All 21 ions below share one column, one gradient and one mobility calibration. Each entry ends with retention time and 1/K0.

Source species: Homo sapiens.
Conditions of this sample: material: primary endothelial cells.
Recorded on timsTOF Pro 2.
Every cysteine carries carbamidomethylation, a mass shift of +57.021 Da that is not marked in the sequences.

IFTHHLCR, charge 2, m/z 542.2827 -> 1/K0 0.908, RT 8.7 min
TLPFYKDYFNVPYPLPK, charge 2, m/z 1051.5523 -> 1/K0 1.268, RT 55.6 min
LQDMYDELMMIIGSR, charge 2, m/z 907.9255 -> 1/K0 1.119, RT 62.5 min
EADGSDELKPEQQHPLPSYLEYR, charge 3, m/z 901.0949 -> 1/K0 1.011, RT 31.0 min
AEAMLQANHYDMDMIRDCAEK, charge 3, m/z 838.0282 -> 1/K0 1.022, RT 31.6 min
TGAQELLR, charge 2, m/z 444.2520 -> 1/K0 0.798, RT 16.2 min
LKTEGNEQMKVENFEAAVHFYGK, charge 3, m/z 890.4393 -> 1/K0 1.093, RT 35.7 min
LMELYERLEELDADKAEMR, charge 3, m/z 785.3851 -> 1/K0 1.019, RT 47.3 min
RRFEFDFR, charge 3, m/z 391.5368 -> 1/K0 0.747, RT 24.0 min
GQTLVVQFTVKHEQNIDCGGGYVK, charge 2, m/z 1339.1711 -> 1/K0 1.444, RT 32.3 min
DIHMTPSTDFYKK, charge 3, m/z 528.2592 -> 1/K0 0.807, RT 21.8 min
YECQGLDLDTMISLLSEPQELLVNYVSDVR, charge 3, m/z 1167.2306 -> 1/K0 1.158, RT 64.2 min
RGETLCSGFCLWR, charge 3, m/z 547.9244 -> 1/K0 0.800, RT 40.1 min
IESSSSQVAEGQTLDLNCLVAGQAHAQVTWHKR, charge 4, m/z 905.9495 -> 1/K0 1.055, RT 38.6 min
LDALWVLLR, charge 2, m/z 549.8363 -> 1/K0 0.885, RT 60.7 min
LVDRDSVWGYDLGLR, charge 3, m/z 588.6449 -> 1/K0 0.780, RT 43.8 min
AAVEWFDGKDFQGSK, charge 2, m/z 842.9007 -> 1/K0 1.087, RT 32.3 min
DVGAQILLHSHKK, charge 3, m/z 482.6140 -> 1/K0 0.779, RT 15.5 min
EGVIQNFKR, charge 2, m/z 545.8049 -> 1/K0 0.873, RT 14.0 min
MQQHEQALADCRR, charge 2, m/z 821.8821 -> 1/K0 1.078, RT 7.0 min
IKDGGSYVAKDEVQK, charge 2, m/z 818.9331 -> 1/K0 1.062, RT 8.7 min